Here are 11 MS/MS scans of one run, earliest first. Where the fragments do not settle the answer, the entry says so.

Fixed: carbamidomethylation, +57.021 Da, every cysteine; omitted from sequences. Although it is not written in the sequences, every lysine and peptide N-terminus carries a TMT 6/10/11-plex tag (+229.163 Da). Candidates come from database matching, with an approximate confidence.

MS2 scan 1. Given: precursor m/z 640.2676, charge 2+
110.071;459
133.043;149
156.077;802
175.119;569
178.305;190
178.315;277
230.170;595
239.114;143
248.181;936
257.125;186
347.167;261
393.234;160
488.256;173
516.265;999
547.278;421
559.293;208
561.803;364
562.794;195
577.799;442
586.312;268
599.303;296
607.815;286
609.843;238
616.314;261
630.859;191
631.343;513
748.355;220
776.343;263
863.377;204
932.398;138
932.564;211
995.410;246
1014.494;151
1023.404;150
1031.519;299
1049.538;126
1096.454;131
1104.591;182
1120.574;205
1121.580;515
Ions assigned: [(156.077, "y1 +H"), (257.125, "y2 +T"), (488.256, "b2 +EE"), (559.293, "b3 +A"), (616.314, "b4 +G"), (776.343, "b5 +C"), (863.377, "b6 +S"), (1023.404, "b7 +C"), (239.114, "y2-H2O"), (748.355, "a5"), (995.410, "a7"), (110.071, "imm H"), (133.043, "imm C(cam)"), (230.170, "whole tag")]
Hits:
- EEAGCSCTH [95%]
Calculated monoisotopic mass: 1278.5172 Da; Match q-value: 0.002; Observed mass: 1278.521 Da; Residues whose order the peaks leave open: E1-E2

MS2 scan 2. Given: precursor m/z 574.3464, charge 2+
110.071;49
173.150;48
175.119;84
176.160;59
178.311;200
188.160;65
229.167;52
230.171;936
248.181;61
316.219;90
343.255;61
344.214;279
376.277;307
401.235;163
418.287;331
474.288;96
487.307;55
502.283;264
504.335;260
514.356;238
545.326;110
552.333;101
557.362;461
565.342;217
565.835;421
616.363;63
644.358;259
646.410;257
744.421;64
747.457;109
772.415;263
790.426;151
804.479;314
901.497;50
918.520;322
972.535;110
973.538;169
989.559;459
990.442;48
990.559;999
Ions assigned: [(376.277, "y1 +K"), (504.335, "y2 +Q"), (646.410, "y4 +AA"), (747.457, "y5 +T"), (804.479, "y6 +G"), (344.214, "b1 +N"), (401.235, "b2 +G"), (502.283, "b3 +T"), (644.358, "b5 +AA"), (772.415, "b6 +Q"), (487.307, "y2-NH3"), (557.362, "y3-H2O"), (316.219, "a1"), (474.288, "a3"), (616.363, "a5"), (744.421, "a6"), (565.342, "precursor-H2O 2+"), (565.835, "precursor-NH3 2+"), (230.171, "whole tag")]
Hits:
- NGTAAQK [70%]
Observed mass: 1146.678 Da

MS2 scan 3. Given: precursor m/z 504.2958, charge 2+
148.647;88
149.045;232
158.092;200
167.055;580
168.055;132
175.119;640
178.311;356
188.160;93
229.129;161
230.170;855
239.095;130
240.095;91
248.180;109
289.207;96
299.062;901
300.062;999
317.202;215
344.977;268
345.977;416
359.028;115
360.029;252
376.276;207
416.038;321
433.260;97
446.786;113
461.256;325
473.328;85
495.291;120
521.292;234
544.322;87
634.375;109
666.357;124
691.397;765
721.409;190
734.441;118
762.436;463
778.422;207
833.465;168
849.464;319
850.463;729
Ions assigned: [(175.119, "y1 +R"), (544.322, "y6"), (317.202, "b1 +S"), (521.292, "b3 +FG"), (634.375, "b4 +L"), (691.397, "b5 +G"), (762.436, "b6 +A"), (833.465, "b7 +A"), (158.092, "y1-NH3"), (229.129, "y2-NH3"), (289.207, "a1"), (734.441, "a6"), (495.291, "precursor-H2O 2+"), (230.170, "whole tag")]
Hits:
- SFGLGAAR [95%]
Calculated monoisotopic mass: 1006.5763 Da; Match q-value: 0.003; Observed mass: 1006.577 Da; Residues whose order the peaks leave open: none

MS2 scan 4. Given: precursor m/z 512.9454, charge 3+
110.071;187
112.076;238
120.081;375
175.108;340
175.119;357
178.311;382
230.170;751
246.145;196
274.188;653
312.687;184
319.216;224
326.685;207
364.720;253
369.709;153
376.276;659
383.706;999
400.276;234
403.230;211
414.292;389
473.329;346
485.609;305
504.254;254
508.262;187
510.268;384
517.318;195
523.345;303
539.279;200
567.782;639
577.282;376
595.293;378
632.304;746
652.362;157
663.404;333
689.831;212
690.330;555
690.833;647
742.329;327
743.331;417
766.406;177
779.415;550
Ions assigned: none
Hits: no confident match
Observed mass: 1535.814 Da

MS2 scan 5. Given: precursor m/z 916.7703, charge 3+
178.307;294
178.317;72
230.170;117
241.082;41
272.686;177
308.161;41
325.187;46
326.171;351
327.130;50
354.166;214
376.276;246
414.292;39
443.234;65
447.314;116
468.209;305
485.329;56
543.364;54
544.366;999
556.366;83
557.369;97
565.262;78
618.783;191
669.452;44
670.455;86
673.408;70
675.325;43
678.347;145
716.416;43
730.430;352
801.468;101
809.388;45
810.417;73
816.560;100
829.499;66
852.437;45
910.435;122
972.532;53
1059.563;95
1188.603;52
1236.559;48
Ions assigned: none
Hits: unknown
Observed mass: 2747.289 Da

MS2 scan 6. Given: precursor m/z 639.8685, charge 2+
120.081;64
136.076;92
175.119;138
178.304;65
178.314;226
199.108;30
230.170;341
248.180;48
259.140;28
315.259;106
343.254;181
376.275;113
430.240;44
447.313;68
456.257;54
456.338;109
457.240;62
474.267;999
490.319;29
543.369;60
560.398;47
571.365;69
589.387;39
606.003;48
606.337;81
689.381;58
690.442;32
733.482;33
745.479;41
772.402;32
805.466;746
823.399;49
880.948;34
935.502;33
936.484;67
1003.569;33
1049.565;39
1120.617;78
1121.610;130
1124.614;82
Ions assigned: [(175.119, "y1 +R"), (474.267, "y4 +PTT"), (823.399, "y7 +SFD"), (936.484, "y8 +L"), (343.254, "b1 +L"), (456.338, "b2 +L"), (543.369, "b3 +S"), (690.442, "b4 +F"), (805.466, "b5 +D"), (1003.569, "b7 +PT"), (259.140, "y2-NH3"), (456.257, "y4-H2O"), (457.240, "y4-NH3"), (315.259, "a1"), (199.108, "internal PT"), (120.081, "imm F"), (230.170, "whole tag")]
Hits:
- LLSFDPTTR [95%]
Calculated monoisotopic mass: 1277.7182 Da; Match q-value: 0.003; From protein: Protein STRICTOSIDINE SYNTHASE-LIKE 7 (SSL7, Q9SD04); Observed mass: 1277.722 Da; Residues whose order the peaks leave open: P6-T7

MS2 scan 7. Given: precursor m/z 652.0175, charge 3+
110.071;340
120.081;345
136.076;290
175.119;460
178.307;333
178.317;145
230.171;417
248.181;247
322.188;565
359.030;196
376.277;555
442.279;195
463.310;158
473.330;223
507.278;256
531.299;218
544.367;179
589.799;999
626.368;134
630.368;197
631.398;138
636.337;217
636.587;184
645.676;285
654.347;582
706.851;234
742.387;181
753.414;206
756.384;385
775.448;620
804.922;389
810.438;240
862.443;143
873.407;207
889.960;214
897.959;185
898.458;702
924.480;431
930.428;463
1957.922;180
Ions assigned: none
Hits: unidentified
Observed mass: 1953.031 Da

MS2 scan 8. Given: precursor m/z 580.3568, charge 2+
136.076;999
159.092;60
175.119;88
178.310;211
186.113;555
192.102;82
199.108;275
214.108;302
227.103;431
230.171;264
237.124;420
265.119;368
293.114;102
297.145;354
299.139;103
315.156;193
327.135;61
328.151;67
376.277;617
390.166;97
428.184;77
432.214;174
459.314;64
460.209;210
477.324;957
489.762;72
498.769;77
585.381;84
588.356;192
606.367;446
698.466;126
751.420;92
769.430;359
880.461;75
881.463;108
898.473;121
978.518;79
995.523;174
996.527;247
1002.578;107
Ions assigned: [(175.119, "y1 +R"), (585.381, "b3 +EIL"), (698.466, "b4 +L"), (159.092, "imm W"), (230.171, "whole tag")]
Hits:
- EILLWTR [35%]
Observed mass: 1158.699 Da

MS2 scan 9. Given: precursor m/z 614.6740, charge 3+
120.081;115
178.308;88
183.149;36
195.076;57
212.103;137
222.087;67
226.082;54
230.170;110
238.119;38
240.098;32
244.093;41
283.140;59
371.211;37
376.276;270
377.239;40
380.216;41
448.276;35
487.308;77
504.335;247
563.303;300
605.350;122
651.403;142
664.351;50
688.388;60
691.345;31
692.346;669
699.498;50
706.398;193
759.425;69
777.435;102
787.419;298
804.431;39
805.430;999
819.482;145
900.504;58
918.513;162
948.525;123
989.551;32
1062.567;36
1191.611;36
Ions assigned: [(376.276, "y1 +K"), (504.335, "y2 +Q"), (651.403, "y3 +F"), (605.350, "b3 +IFD"), (706.398, "b4 +T"), (819.482, "b5 +L"), (948.525, "b6 +E"), (1062.567, "b7 +N"), (1191.611, "b8 +E"), (487.308, "y2-NH3"), (688.388, "b4-H2O"), (120.081, "imm F"), (230.170, "whole tag")]
Hits:
- IFDTLENEFQK [99%]
Calculated monoisotopic mass: 1840.9977 Da; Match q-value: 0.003; Observed mass: 1841.000 Da; Residues whose order the peaks leave open: I1-D3

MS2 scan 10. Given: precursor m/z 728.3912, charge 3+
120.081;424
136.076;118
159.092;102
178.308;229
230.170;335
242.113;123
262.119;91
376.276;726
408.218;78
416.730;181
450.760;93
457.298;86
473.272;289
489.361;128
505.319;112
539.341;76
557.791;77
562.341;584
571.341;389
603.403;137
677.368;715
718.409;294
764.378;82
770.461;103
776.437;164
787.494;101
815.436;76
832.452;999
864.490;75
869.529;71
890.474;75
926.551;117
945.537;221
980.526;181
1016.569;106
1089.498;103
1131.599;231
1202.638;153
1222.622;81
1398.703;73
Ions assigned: none
Hits: not identified
Observed mass: 2182.152 Da

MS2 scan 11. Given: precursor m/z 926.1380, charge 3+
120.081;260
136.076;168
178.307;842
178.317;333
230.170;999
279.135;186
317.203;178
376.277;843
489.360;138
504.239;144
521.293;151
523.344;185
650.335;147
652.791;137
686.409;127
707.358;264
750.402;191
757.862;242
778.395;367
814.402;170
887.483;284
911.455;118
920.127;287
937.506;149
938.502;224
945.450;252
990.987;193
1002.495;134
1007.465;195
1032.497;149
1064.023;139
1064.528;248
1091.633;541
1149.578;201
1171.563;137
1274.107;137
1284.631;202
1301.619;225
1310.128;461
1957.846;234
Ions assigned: [(376.277, "y1 +K"), (489.360, "y2 +L"), (1091.633, "y8"), (317.203, "b1 +S"), (1007.465, "b7"), (920.127, "precursor-H2O 3+"), (120.081, "imm F"), (230.170, "whole tag")]
Hits:
- SM(ox)DLSNNMFTGEIPASFAELK [90%]
Calculated monoisotopic mass: 2775.3865 Da; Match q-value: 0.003; Observed mass: 2775.392 Da; Residues whose order the peaks leave open: M2-N7, M8-I13, P14-E19

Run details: Taxonomy: Arabidopsis thaliana. The study asks how the phytochromobilin synthase gene HY2 takes part in the salt stress response of Arabidopsis. Seedlings of wild type (Col-4) and the hy2 mutant were treated with 200 mM NaCl or water (mock) for 5 h. Proteins were compared by TMT6-labelled quantitative proteomics with peptide pre-fractionation. Sample details: strain: Col-4; material: seedlings; genotype: wild type; medium: half-strength Murashige and Skoog, 1% sucrose, agar; fraction: 5. The protease here was trypsin. MS2 spectra: HCD, acquired on Orbitrap Fusion Lumos.